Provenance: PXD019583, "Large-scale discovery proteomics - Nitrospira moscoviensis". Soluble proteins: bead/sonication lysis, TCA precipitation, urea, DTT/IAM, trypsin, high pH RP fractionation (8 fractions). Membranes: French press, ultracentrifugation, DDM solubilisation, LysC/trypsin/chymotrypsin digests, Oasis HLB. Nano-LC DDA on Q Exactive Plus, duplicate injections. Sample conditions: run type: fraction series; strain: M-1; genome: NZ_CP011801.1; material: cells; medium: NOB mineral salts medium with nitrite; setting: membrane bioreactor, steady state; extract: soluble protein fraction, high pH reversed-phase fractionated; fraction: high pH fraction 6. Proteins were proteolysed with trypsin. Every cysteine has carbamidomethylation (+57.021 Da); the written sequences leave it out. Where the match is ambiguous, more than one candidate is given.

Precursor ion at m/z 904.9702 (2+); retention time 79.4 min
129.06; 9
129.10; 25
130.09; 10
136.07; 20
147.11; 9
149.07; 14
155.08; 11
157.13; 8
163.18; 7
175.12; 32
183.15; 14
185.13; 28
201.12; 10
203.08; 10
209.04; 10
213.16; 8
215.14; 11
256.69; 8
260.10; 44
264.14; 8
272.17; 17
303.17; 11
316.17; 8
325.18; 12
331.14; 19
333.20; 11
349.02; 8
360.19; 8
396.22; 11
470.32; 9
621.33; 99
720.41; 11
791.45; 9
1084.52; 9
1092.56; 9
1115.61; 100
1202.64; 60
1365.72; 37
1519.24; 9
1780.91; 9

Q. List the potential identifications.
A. IAMQYSPLNAVPYVSR, probability 99%

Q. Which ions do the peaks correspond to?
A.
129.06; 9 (unassigned)
129.10; 25 (unassigned)
130.09; 10 (unassigned)
136.07; 20 (Y immonium)
147.11; 9 (unassigned)
149.07; 14 (unassigned)
155.08; 11 (unassigned)
157.13; 8 (a2)
163.18; 7 (unassigned)
175.12; 32 (y1)
183.15; 14 (unassigned)
185.13; 28 (b2)
201.12; 10 (unassigned)
203.08; 10 (internal AM)
209.04; 10 (unassigned)
213.16; 8 (unassigned)
215.14; 11 (unassigned)
256.69; 8 (unassigned)
260.10; 44 (internal MQ)
264.14; 8 (unassigned)
272.17; 17 (unassigned)
303.17; 11 (unassigned)
316.17; 8 (b3)
325.18; 12 (internal PLN)
331.14; 19 (internal AMQ)
333.20; 11 (unassigned)
349.02; 8 (unassigned)
360.19; 8 (unassigned)
396.22; 11 (internal PLNA)
470.32; 9 (unassigned)
621.33; 99 (y5)
720.41; 11 (y6)
791.45; 9 (y7)
1084.52; 9 (unassigned)
1092.56; 9 (unassigned)
1115.61; 100 (y10)
1202.64; 60 (y11)
1365.72; 37 (y12)
1519.24; 9 (unassigned)
1780.91; 9 (unassigned)